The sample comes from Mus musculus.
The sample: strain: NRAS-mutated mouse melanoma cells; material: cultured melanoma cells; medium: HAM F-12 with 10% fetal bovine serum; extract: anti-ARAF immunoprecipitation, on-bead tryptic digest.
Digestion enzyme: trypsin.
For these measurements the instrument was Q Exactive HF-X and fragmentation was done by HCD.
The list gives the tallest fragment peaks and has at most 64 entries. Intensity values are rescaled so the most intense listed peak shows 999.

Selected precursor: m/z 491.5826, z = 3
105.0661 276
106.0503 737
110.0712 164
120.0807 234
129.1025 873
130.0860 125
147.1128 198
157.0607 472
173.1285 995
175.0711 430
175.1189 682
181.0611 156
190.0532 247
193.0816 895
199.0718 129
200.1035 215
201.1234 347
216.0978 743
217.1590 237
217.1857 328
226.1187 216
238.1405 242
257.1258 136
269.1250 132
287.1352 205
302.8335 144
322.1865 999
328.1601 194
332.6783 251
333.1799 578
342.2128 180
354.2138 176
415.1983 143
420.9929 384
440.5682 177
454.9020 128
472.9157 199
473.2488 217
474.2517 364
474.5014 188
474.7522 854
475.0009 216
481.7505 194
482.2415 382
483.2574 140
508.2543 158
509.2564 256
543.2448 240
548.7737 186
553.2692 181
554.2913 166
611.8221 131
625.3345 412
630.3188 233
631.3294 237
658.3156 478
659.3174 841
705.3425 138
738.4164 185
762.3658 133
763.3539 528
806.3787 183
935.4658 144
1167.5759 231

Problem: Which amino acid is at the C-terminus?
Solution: Serine, i.e. S.

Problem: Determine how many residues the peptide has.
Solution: Number of residues: 14.

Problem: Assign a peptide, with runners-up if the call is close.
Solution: SQAQQPQKEAALSS
How sure: 99%

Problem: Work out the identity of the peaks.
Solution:
m/z 106.0503: y1
m/z 175.0711: y2-H2O
m/z 193.0816: y2
m/z 199.0718: b2-NH3
m/z 216.0978: b2
m/z 269.1250: b3-H2O
m/z 287.1352: b3
m/z 415.1983: b4
m/z 548.7737: b10++
m/z 1167.5759: b11

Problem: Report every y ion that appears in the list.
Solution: y1 and y2.

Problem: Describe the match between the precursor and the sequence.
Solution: The calculated value is m/z 491.5828, and the resulting error is -0.5 ppm.